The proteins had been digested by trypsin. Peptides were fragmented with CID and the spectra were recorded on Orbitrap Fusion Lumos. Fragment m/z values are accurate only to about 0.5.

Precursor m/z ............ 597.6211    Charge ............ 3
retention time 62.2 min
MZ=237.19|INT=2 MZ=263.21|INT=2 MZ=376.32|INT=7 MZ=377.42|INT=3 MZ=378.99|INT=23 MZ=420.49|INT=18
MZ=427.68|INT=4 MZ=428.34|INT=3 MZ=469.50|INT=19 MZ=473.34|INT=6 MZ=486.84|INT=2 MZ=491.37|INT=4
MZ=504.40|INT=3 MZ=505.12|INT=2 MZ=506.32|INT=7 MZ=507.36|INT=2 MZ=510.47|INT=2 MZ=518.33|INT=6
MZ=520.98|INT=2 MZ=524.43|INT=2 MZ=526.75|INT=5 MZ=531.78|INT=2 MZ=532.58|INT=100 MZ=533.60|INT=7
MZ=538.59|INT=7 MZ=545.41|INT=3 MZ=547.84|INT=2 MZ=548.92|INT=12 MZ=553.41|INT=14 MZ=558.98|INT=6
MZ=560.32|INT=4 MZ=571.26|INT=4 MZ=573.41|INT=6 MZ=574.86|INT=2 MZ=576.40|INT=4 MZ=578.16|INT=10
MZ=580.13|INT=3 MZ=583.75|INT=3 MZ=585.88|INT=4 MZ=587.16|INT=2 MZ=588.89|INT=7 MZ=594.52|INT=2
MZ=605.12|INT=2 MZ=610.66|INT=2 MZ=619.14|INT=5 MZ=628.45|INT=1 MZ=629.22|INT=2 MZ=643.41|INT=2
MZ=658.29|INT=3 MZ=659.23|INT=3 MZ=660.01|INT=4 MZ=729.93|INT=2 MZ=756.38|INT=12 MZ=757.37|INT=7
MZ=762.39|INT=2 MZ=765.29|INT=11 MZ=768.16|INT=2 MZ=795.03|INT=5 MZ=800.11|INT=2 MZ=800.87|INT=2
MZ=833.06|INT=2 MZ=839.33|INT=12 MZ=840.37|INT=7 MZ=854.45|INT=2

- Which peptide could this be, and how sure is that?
  (+229.16)-FEIHT(+79.97)PVS(+79.97)DK(+229.16)
Estimated confidence: 0.99

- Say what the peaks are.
  y1 +K(+229.16) at 376.32, y2 +D at 491.37, y3 +S(+79.97) at 658.29, y5 +PV at 854.45, y5^2 at 427.68, y8^2 +IHT(+79.97) at 643.41, b2 +(+229.16)-FE at 506.32, b4 +IH at 756.38, y2-H2O at 473.34, y3-H3PO4 at 560.32, b5-H3PO4^2 at 420.49, b4^2 or y5-H3PO4^2 at 378.99, b5^2 or y6-H3PO4^2 at 469.50, y7-NH3^2 or y7-H2O^2 at 578.16, b2 M+1 at 507.36

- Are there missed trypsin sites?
  Zero.

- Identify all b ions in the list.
  b2 and b4.

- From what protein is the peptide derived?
  Transcription termination factor 1 (TTF1, Q15361), residues 8 to 17.

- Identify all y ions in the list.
  y1, y2, y3, y5 and y8.